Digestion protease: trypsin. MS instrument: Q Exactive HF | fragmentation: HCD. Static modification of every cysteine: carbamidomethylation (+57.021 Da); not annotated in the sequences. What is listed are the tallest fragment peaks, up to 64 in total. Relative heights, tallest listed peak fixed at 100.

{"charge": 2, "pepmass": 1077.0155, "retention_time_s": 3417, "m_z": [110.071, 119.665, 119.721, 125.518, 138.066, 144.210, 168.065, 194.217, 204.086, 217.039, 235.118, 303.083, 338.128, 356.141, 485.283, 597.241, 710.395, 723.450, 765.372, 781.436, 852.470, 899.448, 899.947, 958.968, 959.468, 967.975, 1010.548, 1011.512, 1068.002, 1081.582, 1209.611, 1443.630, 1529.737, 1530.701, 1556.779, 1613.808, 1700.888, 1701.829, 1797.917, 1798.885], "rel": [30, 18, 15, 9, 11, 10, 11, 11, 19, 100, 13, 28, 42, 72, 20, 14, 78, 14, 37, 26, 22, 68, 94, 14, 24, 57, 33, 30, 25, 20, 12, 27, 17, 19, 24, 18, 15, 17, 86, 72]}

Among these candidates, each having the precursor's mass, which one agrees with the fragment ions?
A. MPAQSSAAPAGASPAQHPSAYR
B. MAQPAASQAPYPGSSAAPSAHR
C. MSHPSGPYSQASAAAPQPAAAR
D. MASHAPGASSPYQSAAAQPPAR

C, namely MSHPSGPYSQASAAAPQPAAAR.

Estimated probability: 0.99
Ion assignments:
imm H: 110.071
internal HP: 235.118
b3-H2O: 338.128
b3: 356.141
y5: 485.283
b6: 597.241
y7: 710.395
y8: 781.436
y9: 852.470
y19++: 899.448
y19++ iso1: 899.947
y20-H2O++: 958.968
y20-NH3++: 959.468
y20++: 967.975
y11: 1010.548
y21++: 1011.512
precursor-H2O++: 1068.002
y12: 1081.582
y13: 1209.611
b15: 1443.630
y16: 1556.779
y17: 1613.808
y19: 1797.917